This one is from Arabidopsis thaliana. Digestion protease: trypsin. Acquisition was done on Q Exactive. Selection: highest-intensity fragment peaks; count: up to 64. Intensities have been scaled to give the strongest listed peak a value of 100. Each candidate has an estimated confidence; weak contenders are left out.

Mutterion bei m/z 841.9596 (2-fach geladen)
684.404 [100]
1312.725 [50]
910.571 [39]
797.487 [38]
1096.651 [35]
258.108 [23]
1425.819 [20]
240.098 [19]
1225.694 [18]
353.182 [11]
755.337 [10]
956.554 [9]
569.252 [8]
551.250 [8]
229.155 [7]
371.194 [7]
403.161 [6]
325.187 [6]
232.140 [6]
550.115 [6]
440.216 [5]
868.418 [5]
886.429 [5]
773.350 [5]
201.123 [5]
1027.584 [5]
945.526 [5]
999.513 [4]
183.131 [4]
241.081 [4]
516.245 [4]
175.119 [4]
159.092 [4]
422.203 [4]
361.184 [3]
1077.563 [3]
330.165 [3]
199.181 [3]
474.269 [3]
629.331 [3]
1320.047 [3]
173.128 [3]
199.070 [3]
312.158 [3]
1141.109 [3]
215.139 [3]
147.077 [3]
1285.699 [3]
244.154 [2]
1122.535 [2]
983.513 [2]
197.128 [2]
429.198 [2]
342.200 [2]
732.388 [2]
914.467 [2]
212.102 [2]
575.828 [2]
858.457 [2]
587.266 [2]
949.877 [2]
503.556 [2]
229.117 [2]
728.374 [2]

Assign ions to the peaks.
175.119: y1
232.140: y2
361.184: y3
474.269: y4
684.404: y6
797.487: y7
910.571: y8
1096.651: y9
1225.694: y10
1312.725: y11
1425.819: y12
258.108: b2
371.194: b3
587.266: b5
773.350: b6
886.429: b7
999.513: b8
240.098: b2-H2O
241.081: b2-NH3
353.182: b3-H2O
440.216: b4-H2O
569.252: b5-H2O
755.337: b6-H2O
868.418: b7-H2O
173.128: internal IS-CO
201.123: internal IS
312.158: internal ISE-H2O
330.165: internal ISE
403.161: internal SEW
516.245: internal ISEW
159.092: imm. W

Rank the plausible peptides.
- EQISEWLIPLLEGR (confident)

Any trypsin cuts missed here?
Count: 0.

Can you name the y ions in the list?
y1, y2, y3, y4, y6, y7, y8, y9, y10, y11 and y12.